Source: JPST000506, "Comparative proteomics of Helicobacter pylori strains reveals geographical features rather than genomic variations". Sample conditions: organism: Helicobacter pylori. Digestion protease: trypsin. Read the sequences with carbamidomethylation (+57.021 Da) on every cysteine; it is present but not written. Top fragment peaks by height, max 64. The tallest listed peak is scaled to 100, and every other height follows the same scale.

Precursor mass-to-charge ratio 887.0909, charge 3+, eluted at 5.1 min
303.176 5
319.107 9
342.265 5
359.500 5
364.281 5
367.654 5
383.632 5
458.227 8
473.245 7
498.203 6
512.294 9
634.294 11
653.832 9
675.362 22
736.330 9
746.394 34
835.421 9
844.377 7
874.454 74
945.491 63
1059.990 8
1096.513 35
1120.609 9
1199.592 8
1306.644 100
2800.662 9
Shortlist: {"ITNEMFIQM(ox)TQPIFDSLMNVDR": "about even"}
Observed mass: 2658.251 Da
Identified fragments: {"634.294": "y5", "1096.513": "y9", "1306.644": "y11 +PI", "653.832": "y11^2+", "458.227": "b4", "736.330": "b6 +MF"}
Another precursor seems to contribute: M(ox)GNANM(ox)IDSMIHDGLWDAFNDYHMGITADNVAQAYHISR, 5+, precursor 886.19. Ions: b3 319.107, y4 512.294, y5 675.362, y6 746.394, y7 874.454, y8 945.491